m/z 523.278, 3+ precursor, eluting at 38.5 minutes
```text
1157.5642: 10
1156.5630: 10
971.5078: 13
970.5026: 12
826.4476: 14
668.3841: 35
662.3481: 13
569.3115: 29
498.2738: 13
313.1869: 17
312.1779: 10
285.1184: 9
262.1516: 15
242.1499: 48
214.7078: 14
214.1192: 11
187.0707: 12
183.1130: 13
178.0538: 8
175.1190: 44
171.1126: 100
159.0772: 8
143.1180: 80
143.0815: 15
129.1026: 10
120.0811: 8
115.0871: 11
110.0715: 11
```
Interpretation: VAAAVGEGSSAVASVHR
P(correct): 99%
Runners-up: none close
Intensity explained: 85% | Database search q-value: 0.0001 | Precursor neutral mass: 1566.812 Da | Stretches of unproven order: V1-A2, G6-E7, G8-S9, S10-A11
Peak annotations: imm. H 110.0715, int AA-28 115.0871, int AA 143.0815, a(2) 143.1180, int SA 159.0772, b(2) 171.1126, y(1) 175.1190, int GE 187.0707, int AAA 214.1192, b(3) 242.1499, y(2) 312.1779, b(4) 313.1869, y(4) 498.2738, y(5) 569.3115, y(6) 668.3841, y(8) 826.4476, y(10) 970.5026, y(10) isotope 971.5078, y(12) 1156.5630, b(14) 1157.5642

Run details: The sample comes from Microbacterium sp. LEw-1055. Recorded for this sample: strain: Viu22. The peptides come from proteins digested with trypsin. Data were collected on Q Exactive HF.